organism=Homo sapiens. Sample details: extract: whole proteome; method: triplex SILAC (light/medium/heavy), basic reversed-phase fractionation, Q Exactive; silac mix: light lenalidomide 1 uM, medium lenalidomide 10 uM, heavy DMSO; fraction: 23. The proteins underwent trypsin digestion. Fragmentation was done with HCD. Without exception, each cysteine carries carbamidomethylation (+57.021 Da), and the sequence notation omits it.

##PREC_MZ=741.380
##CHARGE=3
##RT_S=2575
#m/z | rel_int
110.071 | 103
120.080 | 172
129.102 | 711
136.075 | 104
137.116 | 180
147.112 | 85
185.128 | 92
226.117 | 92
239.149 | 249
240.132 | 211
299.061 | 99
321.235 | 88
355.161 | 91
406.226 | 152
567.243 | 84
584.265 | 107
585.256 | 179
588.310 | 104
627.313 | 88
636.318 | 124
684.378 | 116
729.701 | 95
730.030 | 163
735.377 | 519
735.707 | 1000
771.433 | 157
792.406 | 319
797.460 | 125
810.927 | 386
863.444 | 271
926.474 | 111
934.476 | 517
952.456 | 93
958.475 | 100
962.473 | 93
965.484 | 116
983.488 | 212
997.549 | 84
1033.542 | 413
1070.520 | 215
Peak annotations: 120.080 -> b2-H2O++, 129.102 -> y1-H2O+, 147.112 -> y1+, 239.149 -> b2-H2O+, 240.132 -> b2-NH3+, 355.161 -> b3-NH3+, 406.226 -> y4+, 584.265 -> b5-H2O+, 585.256 -> b5-NH3+, 588.310 -> internal-PTNFK, 636.318 -> b11-NH3++, 735.377 -> y7+, 735.707 -> parent-NH3+++, 792.406 -> y8+, 810.927 -> y16++, 863.444 -> y9+, 934.476 -> y10+, 983.488 -> y19++, 1033.542 -> y11+
Sequence: QKDTEPTNFKVAAGTLDASTK - 90%
Mods: none; Elemental formula: C95H156N26O35; Share of listed intensity explained: 71%; Backbone bonds with an ion: 9 of 20; Protein match: Condensin complex subunit 2 (NCAPH, Q15003); Species: Homo sapiens